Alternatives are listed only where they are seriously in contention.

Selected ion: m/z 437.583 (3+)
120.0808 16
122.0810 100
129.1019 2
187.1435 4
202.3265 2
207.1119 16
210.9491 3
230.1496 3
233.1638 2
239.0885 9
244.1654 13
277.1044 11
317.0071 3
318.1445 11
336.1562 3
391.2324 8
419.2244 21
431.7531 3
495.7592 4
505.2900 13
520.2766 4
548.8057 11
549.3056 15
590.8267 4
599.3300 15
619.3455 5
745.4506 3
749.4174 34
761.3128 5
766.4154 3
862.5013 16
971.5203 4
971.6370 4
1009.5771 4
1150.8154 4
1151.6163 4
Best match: ITSFLTKEFPK (0.99)
Formula: C63H99N13O17
Explained intensity: 45%
Bond coverage: 8 of 10
Neutral mass: 1309.727 Da
Order not fixed by the main ion series: T6-K7, P10-K11
Peak labels:
| m/z | ion |
|---|---|
| 244.1654 | y2+ |
| 391.2324 | y3+ |
| 520.2766 | y4+ |
| 749.4174 | y6+ |
| 862.5013 | y7+ |
| 431.7531 | y7++ |
| 1009.5771 | y8+ |
| 505.2900 | y8++ |
| 548.8057 | y9++ |
| 599.3300 | y10++ |
| 129.1019 | y1-H2O+ |
| 187.1435 | a2+ |
| 318.1445 | TSF-H2O internal |
| 336.1562 | TSF internal |
| 120.0808 | imm(F) |
| 549.3056 | y9++ isotope |

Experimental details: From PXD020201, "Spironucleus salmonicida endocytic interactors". The biological source of the sample is Spironucleus salmonicida. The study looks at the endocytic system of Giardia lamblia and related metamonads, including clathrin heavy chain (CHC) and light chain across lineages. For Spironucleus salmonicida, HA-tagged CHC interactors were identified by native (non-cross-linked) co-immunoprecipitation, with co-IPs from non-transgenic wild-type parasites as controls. Cleaved with trypsin. Acquired on Orbitrap Fusion Lumos.